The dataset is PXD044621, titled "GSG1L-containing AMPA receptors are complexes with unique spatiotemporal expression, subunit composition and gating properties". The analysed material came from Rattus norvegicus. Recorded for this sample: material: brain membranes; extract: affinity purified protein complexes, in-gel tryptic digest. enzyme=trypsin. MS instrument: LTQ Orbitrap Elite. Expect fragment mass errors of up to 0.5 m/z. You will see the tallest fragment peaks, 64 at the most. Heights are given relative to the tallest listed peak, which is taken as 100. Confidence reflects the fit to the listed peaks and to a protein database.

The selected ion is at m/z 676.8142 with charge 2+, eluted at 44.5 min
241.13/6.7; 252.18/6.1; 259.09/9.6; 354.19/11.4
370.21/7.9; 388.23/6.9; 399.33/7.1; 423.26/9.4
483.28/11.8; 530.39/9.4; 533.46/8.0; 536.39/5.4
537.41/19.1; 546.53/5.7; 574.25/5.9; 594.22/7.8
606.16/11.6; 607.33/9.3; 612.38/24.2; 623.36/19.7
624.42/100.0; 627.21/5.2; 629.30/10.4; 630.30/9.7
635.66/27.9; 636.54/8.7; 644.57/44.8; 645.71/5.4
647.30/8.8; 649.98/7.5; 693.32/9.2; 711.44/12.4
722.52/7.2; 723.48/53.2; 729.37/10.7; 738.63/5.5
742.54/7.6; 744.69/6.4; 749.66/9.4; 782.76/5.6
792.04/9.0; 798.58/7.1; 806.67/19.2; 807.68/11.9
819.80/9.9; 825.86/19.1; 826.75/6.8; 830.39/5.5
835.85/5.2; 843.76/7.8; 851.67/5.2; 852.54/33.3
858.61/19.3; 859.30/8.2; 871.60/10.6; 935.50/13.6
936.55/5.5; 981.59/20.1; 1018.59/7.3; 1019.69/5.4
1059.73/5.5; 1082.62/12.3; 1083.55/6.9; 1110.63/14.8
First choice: ELEEEVSNFQ[Deamidated]K (90%); ELEEEVSN[Deamidated]FQK (5%)
Modifications: deamidation on Q10; Mass error: -0.4 ppm; Cleavages seen: 7 of 10; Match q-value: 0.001; Taxon: Rattus norvegicus; Residues whose order the peaks leave open: E1-L2, F9-K11
Assignments (first sequence):
- 354.19: b3-18
- 423.26: y3
- 483.28: b4-18
- 537.41: y4
- 612.38: b5-18 or y10(2+)
- 624.42: y5
- 711.44: b6-18
- 723.48: y6
- 729.37: b6
- 798.58: b7-18
- 852.54: y7
- 981.59: y8
- 1110.63: y9